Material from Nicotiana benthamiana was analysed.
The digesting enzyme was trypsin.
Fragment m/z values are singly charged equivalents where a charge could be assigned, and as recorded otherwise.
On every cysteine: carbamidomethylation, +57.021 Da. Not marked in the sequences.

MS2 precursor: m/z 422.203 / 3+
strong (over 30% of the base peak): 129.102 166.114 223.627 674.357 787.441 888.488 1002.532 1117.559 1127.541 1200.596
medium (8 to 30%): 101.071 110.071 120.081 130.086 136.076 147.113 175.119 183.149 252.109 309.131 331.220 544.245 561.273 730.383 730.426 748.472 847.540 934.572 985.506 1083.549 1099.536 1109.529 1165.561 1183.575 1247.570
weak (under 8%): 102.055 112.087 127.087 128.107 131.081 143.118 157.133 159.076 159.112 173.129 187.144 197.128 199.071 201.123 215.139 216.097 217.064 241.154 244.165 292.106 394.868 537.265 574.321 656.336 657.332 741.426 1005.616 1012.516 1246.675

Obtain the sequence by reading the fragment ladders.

From precursor m/z 422.203 and charge 3+, the neutral mass comes to 1263.587 Da.

The y-ion series, read from the C-terminus, with a start of 19.018 (water plus a proton):
y1 175.119: +156.101 = R
y2 331.220: +156.101 = R
y4 561.273: +230.053 = maybe D + D
y5 674.357: +113.084 = L/I
y6 787.441: +113.084 = L/I
y7 888.488: +101.047 = T
y8 1002.532: +114.044 = N
y9 1117.559: +115.027 = D
Step from the last y ion to MH+: 147.04 = M(+15.99)

These steps get as far as M(ox)DNTLL[230.053 Da]RR, leaving the gaps open. L = Leu or Ile.

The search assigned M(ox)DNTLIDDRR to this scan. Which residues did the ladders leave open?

230.053 = DD (calculated 230.054)
Its calculated mass is 1263.588 Da, and the precursor gives 1263.587.

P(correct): 99%
Ion assignments: 112.087 [R-NH3 immonium]; 166.114 [y2^2+]; 175.119 [y1]; 187.144 [int TL-CO]; 197.128 [int TL-H2O]; 199.071 [b2-CH4SO]; 215.139 [int TL]; 216.097 [int NT]; 223.627 [y3^2+]; 331.220 [y2]; 544.245 [y4-NH3]; 561.273 [y4]; 657.332 [y5-NH3]; 674.357 [y5]; 787.441 [y6]; 888.488 [y7]; 985.506 [y8-NH3]; 1002.532 [y8]; 1117.559 [y9]